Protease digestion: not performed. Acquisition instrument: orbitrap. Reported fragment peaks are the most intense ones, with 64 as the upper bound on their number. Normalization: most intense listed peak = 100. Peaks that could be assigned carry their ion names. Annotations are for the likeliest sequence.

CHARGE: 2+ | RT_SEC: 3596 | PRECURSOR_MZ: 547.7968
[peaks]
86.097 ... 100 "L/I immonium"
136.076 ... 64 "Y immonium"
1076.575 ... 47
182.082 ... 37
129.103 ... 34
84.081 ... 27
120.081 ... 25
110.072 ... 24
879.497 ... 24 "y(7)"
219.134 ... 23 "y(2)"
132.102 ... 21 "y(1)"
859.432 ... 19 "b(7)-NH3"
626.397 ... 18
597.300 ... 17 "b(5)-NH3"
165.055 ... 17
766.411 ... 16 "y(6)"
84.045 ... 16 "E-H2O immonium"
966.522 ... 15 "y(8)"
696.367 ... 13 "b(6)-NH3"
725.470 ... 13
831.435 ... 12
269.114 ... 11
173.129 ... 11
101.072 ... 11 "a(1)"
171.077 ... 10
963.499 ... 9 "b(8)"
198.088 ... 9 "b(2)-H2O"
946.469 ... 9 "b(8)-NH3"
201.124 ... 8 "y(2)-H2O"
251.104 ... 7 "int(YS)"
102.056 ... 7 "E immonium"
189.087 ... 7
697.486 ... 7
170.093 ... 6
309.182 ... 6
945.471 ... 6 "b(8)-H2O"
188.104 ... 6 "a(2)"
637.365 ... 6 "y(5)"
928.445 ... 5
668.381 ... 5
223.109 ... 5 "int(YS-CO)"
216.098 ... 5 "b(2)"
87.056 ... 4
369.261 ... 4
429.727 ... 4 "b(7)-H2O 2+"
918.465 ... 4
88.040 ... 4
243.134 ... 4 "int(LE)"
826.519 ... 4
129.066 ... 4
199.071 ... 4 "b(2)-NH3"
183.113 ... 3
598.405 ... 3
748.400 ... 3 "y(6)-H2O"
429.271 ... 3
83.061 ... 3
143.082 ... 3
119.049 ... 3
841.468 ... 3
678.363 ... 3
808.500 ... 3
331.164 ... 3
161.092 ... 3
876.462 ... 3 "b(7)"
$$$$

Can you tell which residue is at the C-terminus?
Leucine or isoleucine (L/I)

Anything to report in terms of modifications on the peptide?
No modifications to list.

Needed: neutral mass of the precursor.
1093.579 Da, found by subtracting 1.00728 from the m/z and multiplying the difference by 2.

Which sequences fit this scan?
QSLERVYSL
Confidence: 0.99

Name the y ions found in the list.
y1, y2, y5, y6, y7 and y8.

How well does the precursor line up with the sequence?
theoretical_mz=547.7957; error=+2.1 ppm.

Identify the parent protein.
Integrator complex subunit 4 (INTS4, Q96HW7), residues 616 to 624.